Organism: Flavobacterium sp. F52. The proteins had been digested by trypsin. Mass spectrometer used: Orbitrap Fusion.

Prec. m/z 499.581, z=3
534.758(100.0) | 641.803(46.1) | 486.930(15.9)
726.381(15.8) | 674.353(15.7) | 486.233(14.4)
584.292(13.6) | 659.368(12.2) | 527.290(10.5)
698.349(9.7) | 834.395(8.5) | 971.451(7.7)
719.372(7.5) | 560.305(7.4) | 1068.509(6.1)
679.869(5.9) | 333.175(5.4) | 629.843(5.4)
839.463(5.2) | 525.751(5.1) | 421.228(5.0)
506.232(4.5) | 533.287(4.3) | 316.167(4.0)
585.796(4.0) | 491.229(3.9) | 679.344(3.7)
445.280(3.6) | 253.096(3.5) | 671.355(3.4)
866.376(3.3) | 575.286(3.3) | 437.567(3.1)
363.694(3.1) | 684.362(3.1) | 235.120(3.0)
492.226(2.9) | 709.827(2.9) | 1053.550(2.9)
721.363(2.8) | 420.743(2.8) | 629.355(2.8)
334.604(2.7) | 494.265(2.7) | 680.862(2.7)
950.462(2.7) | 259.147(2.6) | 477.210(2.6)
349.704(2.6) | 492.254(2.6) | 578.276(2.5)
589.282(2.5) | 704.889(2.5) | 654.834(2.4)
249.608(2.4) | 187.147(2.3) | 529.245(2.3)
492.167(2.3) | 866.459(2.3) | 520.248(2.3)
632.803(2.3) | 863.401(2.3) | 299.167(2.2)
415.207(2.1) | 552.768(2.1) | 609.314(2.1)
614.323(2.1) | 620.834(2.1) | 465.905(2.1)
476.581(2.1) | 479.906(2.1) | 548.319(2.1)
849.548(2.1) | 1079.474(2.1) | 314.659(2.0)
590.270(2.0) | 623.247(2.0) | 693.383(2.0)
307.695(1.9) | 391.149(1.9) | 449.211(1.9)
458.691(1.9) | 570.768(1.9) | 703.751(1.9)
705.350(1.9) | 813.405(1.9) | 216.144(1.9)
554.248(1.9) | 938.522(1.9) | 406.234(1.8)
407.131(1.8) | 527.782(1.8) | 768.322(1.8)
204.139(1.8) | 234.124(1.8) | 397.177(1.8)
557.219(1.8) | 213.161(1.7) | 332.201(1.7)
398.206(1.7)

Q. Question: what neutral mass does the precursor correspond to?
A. The expression (m/z − 1.00728) × 3 evaluates to 1495.721 Da.

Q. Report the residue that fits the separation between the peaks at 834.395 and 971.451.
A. The gap is 137.056, which matches histidine (H), residue mass 137.059.

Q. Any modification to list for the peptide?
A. No.

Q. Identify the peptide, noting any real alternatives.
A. TLDVPHDWSIEGK [0.99]

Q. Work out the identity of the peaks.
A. a2 187.15, int PH 235.12, y3 333.18, int DVPH 449.21, y8 2+ 486.23, y9-H2O 2+ 525.75, y5 533.29, y9 2+ 534.76, y10-H2O 2+ 575.29, y10 2+ 584.29, y11-H2O 2+ 632.80, y11 2+ 641.80, y12 2+ 698.35, y6 719.37, y7 834.40, y8 971.45, y9 1068.51

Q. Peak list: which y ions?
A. y3, y5, y6, y7, y8, y9, y10, y11 and y12.